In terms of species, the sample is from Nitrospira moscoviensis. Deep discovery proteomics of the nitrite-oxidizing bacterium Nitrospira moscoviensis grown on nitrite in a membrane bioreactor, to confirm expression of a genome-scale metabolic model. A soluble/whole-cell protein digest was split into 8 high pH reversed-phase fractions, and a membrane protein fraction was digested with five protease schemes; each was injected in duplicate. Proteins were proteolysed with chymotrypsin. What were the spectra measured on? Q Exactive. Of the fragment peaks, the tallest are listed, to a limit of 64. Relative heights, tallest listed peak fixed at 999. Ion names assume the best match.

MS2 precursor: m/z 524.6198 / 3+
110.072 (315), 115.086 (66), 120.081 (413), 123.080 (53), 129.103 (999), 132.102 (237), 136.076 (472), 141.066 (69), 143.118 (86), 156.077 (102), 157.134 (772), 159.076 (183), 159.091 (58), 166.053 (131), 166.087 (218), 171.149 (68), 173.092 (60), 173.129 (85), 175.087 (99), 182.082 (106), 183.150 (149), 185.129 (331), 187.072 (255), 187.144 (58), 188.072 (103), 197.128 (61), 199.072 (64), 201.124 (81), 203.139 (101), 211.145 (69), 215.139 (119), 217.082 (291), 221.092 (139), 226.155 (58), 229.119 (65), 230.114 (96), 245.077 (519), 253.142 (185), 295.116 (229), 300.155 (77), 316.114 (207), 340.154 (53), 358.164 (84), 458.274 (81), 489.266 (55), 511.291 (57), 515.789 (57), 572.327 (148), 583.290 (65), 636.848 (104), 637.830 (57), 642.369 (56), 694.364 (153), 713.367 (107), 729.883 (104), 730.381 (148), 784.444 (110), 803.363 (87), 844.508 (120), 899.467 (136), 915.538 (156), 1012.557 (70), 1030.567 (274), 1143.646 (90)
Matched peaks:
132.102  y1
157.134  a2
185.129  b2
203.139  y2
230.114  internal TGA
300.155  b3
316.114  internal ADE
358.164  internal DEL
458.274  y9++
489.266  y5
515.789  y10++
572.327  y11++
636.848  y12++
694.364  y13++
729.883  y14++
730.381  y14++ M+1
844.508  y8
915.538  y9
1012.557  y10-H2O
1030.567  y10
1143.646  y11
Leading candidate: LADELDAARKQTGAL (99%)
Formula: C66H114N20O24; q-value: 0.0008; Taxon: Nitrospira moscoviensis; Observed mass: 1570.838 Da; Order not shown by the fragments: A8-K10, Q11-G13